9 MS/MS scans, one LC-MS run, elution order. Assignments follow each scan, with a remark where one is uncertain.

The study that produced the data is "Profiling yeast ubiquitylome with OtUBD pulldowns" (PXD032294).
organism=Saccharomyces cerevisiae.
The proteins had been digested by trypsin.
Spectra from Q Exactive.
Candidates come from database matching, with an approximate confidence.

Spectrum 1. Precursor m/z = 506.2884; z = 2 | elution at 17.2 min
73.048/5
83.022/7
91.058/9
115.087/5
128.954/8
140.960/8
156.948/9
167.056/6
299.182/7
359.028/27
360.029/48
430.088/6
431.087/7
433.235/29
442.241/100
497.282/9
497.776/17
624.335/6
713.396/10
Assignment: AARPTRPDK (prob. 0.90)
Modifications: none
Chemical formula: C42H74N16O13
Monoisotopic mass: 1010.5621 Da
Stretches of unproven order: A1-R3, P4-T5, R6-D8
Fragment ions: 433.235 -> b8^2+, 497.776 -> precursor-NH3^2+, 713.396 -> y6, 497.282 -> b5, 299.182 -> b3, 115.087 -> a2

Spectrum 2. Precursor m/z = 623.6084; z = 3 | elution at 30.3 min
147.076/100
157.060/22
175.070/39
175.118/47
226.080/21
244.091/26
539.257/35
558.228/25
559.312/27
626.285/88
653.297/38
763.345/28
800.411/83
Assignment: SSSSNTLNNNSHSYSNR (prob. 0.90)
Modifications: none
Chemical formula: C72H113N27O32
Monoisotopic mass: 1867.8045 Da
Stretches of unproven order: S3-T6, L7-S11, Y14-N16
Fragment ions: 147.076 -> a2, 626.285 -> y5, 175.118 -> y1, 175.070 -> b2, 653.297 -> y11^2+, 539.257 -> y4, 763.345 -> y6, 244.091 -> b3-H2O, 157.060 -> b2-H2O

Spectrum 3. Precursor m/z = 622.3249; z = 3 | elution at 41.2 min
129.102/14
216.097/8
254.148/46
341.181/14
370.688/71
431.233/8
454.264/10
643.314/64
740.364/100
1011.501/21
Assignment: RQTKYFSTIAYTETR (prob. 0.60) / anything else (prob. 0.40)
Fragment ions: 740.364 -> y6, 370.688 -> y6^2+

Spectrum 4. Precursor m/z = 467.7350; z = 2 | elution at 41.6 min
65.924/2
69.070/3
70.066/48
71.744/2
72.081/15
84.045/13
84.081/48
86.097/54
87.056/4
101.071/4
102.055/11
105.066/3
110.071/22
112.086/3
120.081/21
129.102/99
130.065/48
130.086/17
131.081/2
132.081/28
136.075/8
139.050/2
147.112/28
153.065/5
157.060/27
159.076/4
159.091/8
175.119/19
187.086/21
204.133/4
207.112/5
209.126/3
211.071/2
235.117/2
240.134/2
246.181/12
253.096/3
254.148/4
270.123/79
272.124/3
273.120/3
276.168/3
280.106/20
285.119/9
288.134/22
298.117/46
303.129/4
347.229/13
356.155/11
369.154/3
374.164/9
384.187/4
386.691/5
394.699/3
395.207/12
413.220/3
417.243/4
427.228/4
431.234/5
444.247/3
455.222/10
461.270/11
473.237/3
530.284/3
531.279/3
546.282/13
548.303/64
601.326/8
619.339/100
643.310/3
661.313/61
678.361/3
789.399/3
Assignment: EWASNTVK (prob. 0.99)
Modifications: none
Chemical formula: C41H63N11O14
Monoisotopic mass: 933.4556 Da
Stretches of unproven order: E1-W2
Fragment ions: 619.339 -> y6, 129.102 -> y1-H2O, 548.303 -> y5, 84.081 -> imm K-NH3, 298.117 -> b2-H2O, 147.112 -> y1, 288.134 -> a2, 130.086 -> y1-NH3, 72.081 -> imm V, 84.045 -> imm E-H2O, 347.229 -> y3, 246.181 -> y2, 461.270 -> y4, 102.055 -> a1, 285.119 -> internal-SNT-H2O, 374.164 -> internal-ASNT, 601.326 -> y6-H2O, 159.091 -> imm W, 303.129 -> internal-SNT, 87.056 -> imm N, 531.279 -> y5-NH3, 444.247 -> y4-NH3, 369.154 -> b3-H2O, 394.699 -> y7-NH3^2+, 273.120 -> internal-ASN

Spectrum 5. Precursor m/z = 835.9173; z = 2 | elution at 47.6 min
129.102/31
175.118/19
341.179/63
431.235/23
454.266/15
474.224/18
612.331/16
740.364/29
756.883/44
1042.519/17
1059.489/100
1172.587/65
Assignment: SAPDKITQQEVSPDR (prob. 0.90)
Modifications: none
Chemical formula: C69H115N21O27
Monoisotopic mass: 1669.8271 Da
Stretches of unproven order: S1-A2, P3-K5, T7-V11, S12-D14
Fragment ions: 1059.489 -> y9, 1172.587 -> y10, 341.179 -> internal-PDK, 756.883 -> y13^2+, 175.118 -> y1, 474.224 -> y4, 612.331 -> b6, 454.266 -> internal-PDKI

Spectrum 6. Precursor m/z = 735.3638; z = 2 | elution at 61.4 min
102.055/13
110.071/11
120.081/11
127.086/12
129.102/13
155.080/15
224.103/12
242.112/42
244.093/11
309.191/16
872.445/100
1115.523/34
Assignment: GPSINEPANLNSEK (prob. 0.90)
Modifications: none
Chemical formula: C61H100N18O24
Monoisotopic mass: 1468.7158 Da
Stretches of unproven order: G1-P2, N5-E6, P7-K14
Fragment ions: 872.445 -> y8, 242.112 -> b3, 1115.523 -> y10, 155.080 -> b2, 129.102 -> y1-H2O, 102.055 -> imm E, 127.086 -> a2, 224.103 -> b3-H2O, 244.093 -> internal-NE

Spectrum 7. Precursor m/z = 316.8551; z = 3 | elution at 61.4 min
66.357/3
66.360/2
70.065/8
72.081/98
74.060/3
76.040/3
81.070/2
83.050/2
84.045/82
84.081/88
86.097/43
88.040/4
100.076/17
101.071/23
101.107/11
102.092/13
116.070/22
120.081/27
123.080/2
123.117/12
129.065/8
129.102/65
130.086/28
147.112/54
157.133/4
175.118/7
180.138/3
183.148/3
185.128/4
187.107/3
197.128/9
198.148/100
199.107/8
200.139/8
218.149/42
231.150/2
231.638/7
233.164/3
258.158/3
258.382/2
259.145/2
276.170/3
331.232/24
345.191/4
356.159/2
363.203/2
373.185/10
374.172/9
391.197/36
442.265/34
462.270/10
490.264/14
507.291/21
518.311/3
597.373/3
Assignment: KFDVQLAK (prob. 0.99)
Modifications: none
Chemical formula: C44H73N11O12
Monoisotopic mass: 947.5440 Da
Stretches of unproven order: K1-F2
Fragment ions: 72.081 -> imm V, 84.081 -> imm K-NH3, 84.045 -> imm Q-NH3, 129.102 -> y1-H2O, 147.112 -> y1, 86.097 -> imm L/I, 218.149 -> y2, 391.197 -> b3, 442.265 -> y4-NH3, 130.086 -> y1-NH3, 120.081 -> imm F, 331.232 -> y3, 101.071 -> imm Q, 490.264 -> b4, 101.107 -> a1, 462.270 -> a4, 373.185 -> b3-H2O, 374.172 -> b3-NH3, 200.139 -> y2-H2O, 185.128 -> internal-LA, 88.040 -> imm D, 157.133 -> internal-LA-CO, 258.158 -> b2-H2O, 276.170 -> b2, 74.060 -> y1^2+, 363.203 -> a3, 259.145 -> b2-NH3

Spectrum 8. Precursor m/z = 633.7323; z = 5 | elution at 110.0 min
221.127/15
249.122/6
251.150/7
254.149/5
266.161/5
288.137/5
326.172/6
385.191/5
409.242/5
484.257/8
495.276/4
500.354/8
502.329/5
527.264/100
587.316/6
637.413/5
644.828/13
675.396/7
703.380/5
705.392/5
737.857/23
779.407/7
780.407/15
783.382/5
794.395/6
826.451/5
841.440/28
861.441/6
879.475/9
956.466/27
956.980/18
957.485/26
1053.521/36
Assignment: VPVGMVYQLHKPLDLGEDGEVRDDINKK (prob. 0.90)
Modifications: none
Chemical formula: C139H226N38O44S
Monoisotopic mass: 3163.6336 Da
Stretches of unproven order: V1-M5, Y7-K11, P12-D14, G16-E17, G19-D24, I25-K28
Fragment ions: 957.485 -> y17^2+ iso1, 737.857 -> y13^2+, 956.980 -> y17^2+, 644.828 -> y11^2+, 484.257 -> b5, 794.395 -> y14^2+, 861.441 -> y22^3+, 587.316 -> y10^2+, 502.329 -> y4
Probable second peptide in the scan: DVPDFEGVYVK, 2+, precursor 634.31. Ions: 409.242 -> y3, 841.440 -> y7, 956.466 -> y8, 1053.521 -> y9

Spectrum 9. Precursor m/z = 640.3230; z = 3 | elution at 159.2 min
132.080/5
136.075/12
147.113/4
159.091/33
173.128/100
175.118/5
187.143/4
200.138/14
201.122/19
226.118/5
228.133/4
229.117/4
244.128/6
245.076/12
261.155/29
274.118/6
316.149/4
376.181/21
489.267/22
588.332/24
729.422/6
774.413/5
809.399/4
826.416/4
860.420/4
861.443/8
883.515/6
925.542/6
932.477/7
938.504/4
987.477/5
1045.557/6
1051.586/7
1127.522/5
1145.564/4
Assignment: SLDEWDKLASWVIDNK (prob. 0.99)
Modifications: none
Chemical formula: C87H131N21O28
Monoisotopic mass: 1917.9472 Da
Stretches of unproven order: S1-L2, E4-K7
Fragment ions: 173.128 -> a2, 159.091 -> imm W, 261.155 -> y2, 588.332 -> y5, 489.267 -> y4, 376.181 -> y3, 201.122 -> b2, 245.076 -> internal-DE, 861.443 -> y7, 932.477 -> y8, 244.128 -> y2-NH3, 274.118 -> internal-SW, 1045.557 -> y9, 774.413 -> y6, 1127.522 -> b10-H2O, 987.477 -> b8, 229.117 -> internal-LD, 147.113 -> y1, 316.149 -> b3